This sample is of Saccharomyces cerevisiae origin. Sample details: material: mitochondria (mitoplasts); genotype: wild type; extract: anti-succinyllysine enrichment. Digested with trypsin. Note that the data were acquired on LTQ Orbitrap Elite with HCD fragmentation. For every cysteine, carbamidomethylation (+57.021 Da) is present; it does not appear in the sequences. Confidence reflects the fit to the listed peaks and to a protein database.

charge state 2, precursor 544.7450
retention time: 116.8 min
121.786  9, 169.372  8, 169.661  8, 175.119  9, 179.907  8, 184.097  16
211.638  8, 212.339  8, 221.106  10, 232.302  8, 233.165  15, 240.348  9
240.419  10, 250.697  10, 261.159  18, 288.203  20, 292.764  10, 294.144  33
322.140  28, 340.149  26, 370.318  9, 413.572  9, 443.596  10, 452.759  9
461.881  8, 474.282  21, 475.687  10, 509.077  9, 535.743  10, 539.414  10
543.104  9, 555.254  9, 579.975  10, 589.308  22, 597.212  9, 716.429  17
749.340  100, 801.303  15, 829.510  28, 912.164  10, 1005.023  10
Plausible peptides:
1) (-17.03)-QK(+100.02)CDWLR, probability 99%
Formula: C47H69N13O15S
Monoisotopic mass: 1087.4757 Da
Error: -0.2 ppm
Cleavages seen: 5 of 6
Source protein: 2-oxoglutarate dehydrogenase, mitochondrial (KGD1, P20967)
Species: Saccharomyces cerevisiae
Observed mass: 1087.475 Da
Stretches of unproven order: Q1-K2
Marked peaks: 175.119 = y1, 288.203 = y2, 474.282 = y3, 589.308 = y4, 749.340 = y5, 340.149 = b2, 322.140 = b2-H2O, 535.743 = p-H2O^2+